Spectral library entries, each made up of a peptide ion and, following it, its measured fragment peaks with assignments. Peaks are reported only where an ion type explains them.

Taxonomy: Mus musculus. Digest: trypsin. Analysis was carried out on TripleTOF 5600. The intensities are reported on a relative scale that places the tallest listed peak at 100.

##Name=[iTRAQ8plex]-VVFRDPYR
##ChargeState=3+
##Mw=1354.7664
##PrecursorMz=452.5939
| m/z | RelativeIntensity | Ion |
| --- | --- | --- |
| 435.234 | 100 | y3 |
| 404.278 | 48 | b1 |
| 175.118 | 48 | y1 |
| 418.208 | 20 | y3-NH3 |
| 921.540 | 19 | b5 |
| 233.128 | 18 | int(PY-CO) |
| 136.074 | 14 | immonium Y |
| 836.405 | 14 | y6-NH3 |
| 503.346 | 14 | b2 |
| 321.155 | 11 | y2-NH3 |
| 305.208 | 11 | cleaved tag |
| 158.091 | 10 | y1-NH3 |
| 112.085 | 8 | immonium R-NH3 |
| 935.473 | 8 | y7-NH3 |
| 376.281 | 7 | a1 |
| 518.271 | 6 | int(VFRD) |
| 261.122 | 6 | int(PY) |
| 338.182 | 6 | y2 |
| 417.223 | 5 | y3-H2O |
| 550.263 | 5 | y4 |
| 689.337 | 5 | y5-NH3 |
| 533.235 | 4 | y4-NH3 |
| 650.409 | 3 | b3 |
| 403.759 | 3 | b4^2 |
| 272.134 | 3 | int(RD) |
Confidence: very strong

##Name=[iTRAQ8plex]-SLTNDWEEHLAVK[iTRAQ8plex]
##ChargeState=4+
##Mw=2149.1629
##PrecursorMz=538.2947
| m/z | RelativeIntensity | Ion |
| --- | --- | --- |
| 392.241 | 100 | b1 |
| 451.314 | 70 | y1 |
| 621.420 | 57 | y3 |
| 505.325 | 44 | b2 |
| 110.070 | 42 | immonium H |
| 159.090 | 41 | immonium W |
| 550.384 | 36 | y2 |
| 734.505 | 28 | y4 |
| 487.315 | 22 | b2-H2O |
| 588.361 | 19 | b3-H2O |
| 477.330 | 19 | a2 |
| 396.151 | 17 | int(EEH) |
| 835.442 | 15 | b5 |
| 378.140 | 14 | int(EEH-H2O) |
| 267.108 | 13 | int(EH) |
| 249.098 | 12 | int(EH-H2O) |
| 305.209 | 11 | cleaved tag |
| 871.568 | 11 | y5 |
| 251.149 | 11 | int(HL) |
| 606.373 | 11 | b3 |
| 223.154 | 9 | int(HL-CO) |
| 1315.726 | 9 | y8 |
| 364.247 | 8 | a1 |
| 274.118 | 8 | int(DW-CO) |
| 1544.799 | 8 | y10 |
| 380.192 | 7 | int(EHL) |
| 331.123 | 7 | int(TND) |
| 216.098 | 6 | int(TN) |
| 817.423 | 6 | b5-H2O |
| 1430.758 | 6 | y9 |
| 509.231 | 6 | int(EEHL) |
| 720.410 | 6 | b4 |
| 230.076 | 6 | int(ND) |
| 582.230 | 6 | int(WEEH) |
| 1000.603 | 6 | y6 |
| 416.156 | 6 | int(NDW) |
| 302.112 | 6 | int(DW) |
Confidence: very strong

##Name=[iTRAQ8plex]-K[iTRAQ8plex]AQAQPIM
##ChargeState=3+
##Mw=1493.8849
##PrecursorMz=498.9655
| m/z | RelativeIntensity | Ion |
| --- | --- | --- |
| 936.598 | 100 | b3 |
| 1135.695 | 82 | b5 |
| 737.506 | 72 | b1 |
| 808.539 | 53 | b2 |
| 1007.636 | 45 | b4 |
| 1107.706 | 25 | a5 |
| 908.604 | 23 | a3 |
| 150.056 | 21 | y1 |
| 305.210 | 16 | cleaved tag |
| 979.636 | 14 | a4 |
| 263.142 | 13 | y2 |
| 360.196 | 12 | y3 |
| 780.539 | 11 | a2 |
| 101.069 | 8 | immonium Q |
| 104.050 | 7 | immonium M |
Confidence: very strong

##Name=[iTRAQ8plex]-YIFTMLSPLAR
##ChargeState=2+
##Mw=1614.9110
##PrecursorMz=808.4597
| m/z | RelativeIntensity | Ion |
| --- | --- | --- |
| 468.270 | 100 | b1 |
| 175.120 | 63 | y1 |
| 1035.572 | 54 | y9 |
| 1148.643 | 43 | y10 |
| 581.366 | 35 | b2 |
| 456.294 | 28 | y4 |
| 787.454 | 26 | y7 |
| 960.503 | 23 | b5 |
| 1073.620 | 21 | b6 |
| 439.268 | 21 | y4-NH3 |
| 1160.642 | 20 | b7 |
Confidence: very strong